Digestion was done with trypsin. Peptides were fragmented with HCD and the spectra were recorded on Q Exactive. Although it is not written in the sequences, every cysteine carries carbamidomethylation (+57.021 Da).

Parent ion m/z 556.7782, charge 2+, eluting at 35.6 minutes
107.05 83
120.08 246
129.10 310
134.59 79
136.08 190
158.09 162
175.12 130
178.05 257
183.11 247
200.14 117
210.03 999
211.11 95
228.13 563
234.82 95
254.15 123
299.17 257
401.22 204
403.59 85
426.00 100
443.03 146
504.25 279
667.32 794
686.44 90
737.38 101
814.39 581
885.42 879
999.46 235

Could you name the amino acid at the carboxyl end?
R, that is, arginine.

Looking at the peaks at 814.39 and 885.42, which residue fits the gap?
A difference of 71.03 is observed; it matches alanine (A), residue mass 71.04.

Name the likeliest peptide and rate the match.
LNAFYNQSR, very high

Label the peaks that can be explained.
120.08 immonium F | 136.08 immonium Y | 158.09 y1-NH3 | 175.12 y1 | 200.14 a2 | 211.11 b2-NH3 | 228.13 b2 | 299.17 b3 | 504.25 y4 | 667.32 y5 | 814.39 y6 | 885.42 y7 | 999.46 y8

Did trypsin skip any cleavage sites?
None present.

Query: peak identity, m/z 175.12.
The peak at m/z 175.12 comes from y1, that is, the last residue (R), charge 1+.